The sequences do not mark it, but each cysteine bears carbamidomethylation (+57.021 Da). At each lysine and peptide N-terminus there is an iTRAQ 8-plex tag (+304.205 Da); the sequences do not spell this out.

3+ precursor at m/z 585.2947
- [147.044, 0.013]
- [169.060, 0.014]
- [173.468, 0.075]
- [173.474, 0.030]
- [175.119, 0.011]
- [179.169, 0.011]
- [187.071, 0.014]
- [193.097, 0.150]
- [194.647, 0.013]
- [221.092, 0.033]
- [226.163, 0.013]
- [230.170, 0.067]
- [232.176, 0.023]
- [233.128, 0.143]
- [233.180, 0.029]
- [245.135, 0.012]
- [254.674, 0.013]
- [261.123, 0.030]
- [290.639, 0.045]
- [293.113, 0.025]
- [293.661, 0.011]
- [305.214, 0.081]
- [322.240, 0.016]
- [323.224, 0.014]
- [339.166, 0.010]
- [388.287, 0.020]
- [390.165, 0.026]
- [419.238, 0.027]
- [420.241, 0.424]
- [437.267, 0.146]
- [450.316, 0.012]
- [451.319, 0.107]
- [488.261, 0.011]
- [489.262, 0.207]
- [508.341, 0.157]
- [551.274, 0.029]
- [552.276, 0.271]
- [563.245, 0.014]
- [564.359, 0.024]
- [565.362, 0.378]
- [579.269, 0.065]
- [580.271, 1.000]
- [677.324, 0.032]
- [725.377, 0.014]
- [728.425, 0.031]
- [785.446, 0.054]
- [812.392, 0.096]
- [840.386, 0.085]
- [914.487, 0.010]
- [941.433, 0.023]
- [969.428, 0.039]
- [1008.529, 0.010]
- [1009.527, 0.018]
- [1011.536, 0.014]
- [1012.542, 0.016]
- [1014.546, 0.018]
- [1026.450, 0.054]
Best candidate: DCPYEGYGGK
Estimated confidence: almost certain
Elemental formula: C63[13C]14H116N18[15N]2O24S
Mass error: +1.2 ppm
Share of listed intensity explained: 76%
Backbone bonds with an ion: 9 of 9
Protein's organism: Saccharomyces cerevisiae
Explained peaks: 451.319 -> y1 +K, 226.163 -> y1 2+, 508.341 -> y2 +G, 254.674 -> y2 2+, 565.362 -> y3 +G, 728.425 -> y4 +Y, 785.446 -> y5 +G, 914.487 -> y6 +E, 420.241 -> b1 +D, 580.271 -> b2 +C, 677.324 -> b3 +P, 840.386 -> b4 +Y, 969.428 -> b5 +E, 1026.450 -> b6 +G, 552.276 -> a2, 812.392 -> a4, 941.433 -> a5, 169.060 -> int. EG-H2O, 187.071 -> int. EG, 193.097 -> int. GY-CO, 221.092 -> int. GY, 233.128 -> int. PY-CO, 261.123 -> int. PY, 293.113 -> int. YE, 390.165 -> int. PYE, 305.214 -> cleaved tag

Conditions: Source species: Saccharomyces cerevisiae. Digest: trypsin. The fragments were produced by HCD.